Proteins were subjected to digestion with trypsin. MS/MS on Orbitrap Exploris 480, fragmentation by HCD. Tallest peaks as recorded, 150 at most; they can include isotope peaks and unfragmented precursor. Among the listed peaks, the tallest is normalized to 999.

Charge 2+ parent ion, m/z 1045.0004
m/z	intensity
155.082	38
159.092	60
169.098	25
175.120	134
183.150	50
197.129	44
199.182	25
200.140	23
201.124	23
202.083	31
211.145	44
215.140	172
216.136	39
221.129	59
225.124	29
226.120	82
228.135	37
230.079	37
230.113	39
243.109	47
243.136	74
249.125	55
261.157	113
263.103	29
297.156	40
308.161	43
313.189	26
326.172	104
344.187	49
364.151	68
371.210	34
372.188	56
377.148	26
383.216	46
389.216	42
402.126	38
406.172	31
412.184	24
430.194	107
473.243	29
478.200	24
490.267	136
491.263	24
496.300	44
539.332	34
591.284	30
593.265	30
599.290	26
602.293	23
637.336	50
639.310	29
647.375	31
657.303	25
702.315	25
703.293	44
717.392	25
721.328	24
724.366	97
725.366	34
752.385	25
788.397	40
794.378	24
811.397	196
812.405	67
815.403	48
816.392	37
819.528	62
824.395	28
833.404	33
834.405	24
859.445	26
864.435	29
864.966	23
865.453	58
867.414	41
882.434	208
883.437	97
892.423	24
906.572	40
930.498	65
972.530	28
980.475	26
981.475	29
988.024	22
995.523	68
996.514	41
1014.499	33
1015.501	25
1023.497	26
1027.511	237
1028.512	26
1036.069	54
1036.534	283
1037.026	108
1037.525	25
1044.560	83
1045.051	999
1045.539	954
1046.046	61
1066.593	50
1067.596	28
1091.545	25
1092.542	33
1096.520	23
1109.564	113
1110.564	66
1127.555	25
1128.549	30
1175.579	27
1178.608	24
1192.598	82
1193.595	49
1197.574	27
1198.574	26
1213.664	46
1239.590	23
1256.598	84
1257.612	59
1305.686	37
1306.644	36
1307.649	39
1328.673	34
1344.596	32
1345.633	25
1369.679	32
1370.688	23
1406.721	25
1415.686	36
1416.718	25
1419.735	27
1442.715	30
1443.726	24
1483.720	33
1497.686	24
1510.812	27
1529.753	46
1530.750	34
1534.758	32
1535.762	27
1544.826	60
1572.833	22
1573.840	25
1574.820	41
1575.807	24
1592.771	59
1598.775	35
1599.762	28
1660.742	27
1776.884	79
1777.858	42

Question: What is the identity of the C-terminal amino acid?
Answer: K (lysine).

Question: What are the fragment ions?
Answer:
- y8, 882.434
- y7, 811.397
- a2, 215.140
- y4, 490.267
- y2, 261.157
- y10, 1109.564
- b3-H2O, 326.172
- y6, 724.366
- y8 isotope, 883.437
- y11, 1256.598
- y11-CH4SO, 1192.598
- b2, 243.136
- TFD internal, 364.151
- y9, 995.523
- y7 isotope, 812.405
- y10 isotope, 1110.564
- y3-NH3, 372.188
- y5, 637.336
- b3, 344.187
- y11-CH4SO isotope, 1193.595
- b7-H2O, 815.403
- b6-NH3, 703.293
- y3, 389.216
- y12-CH4SO, 1305.686
- b7-NH3, 816.392
- y14, 1598.775
- y6 isotope, 725.366
- b7, 833.404
- y13, 1483.720
- y10-NH3, 1092.542
- y12, 1369.679
- y14-CH4SO, 1534.758
- b4-H2O, 473.243
- y8-H2O, 864.435
- b2-H2O, 225.124
- y14-CH4SO isotope, 1535.762
- y13-CH4SO, 1419.735
- y17 2+, 980.475
- FDN internal, 377.148
- b6-H2O, 702.315
- y10-H2O, 1091.545
- y7-NH3, 794.378
- b7 isotope, 834.405
- y12 isotope, 1370.688
- y11-NH3, 1239.590

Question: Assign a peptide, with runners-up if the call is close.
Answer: EITFDNLM[Oxidation]NLASSFTQNK
Posterior probability: 99%

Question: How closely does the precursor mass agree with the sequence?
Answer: Error in ppm: +1.4 (calculated m/z 1044.9990).

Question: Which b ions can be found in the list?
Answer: b2, b3 and b7.

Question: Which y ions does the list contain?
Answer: y2, y3, y4, y5, y6, y7, y8, y9, y10, y11, y12, y13, y14 and y17.

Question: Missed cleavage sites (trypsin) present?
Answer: None present.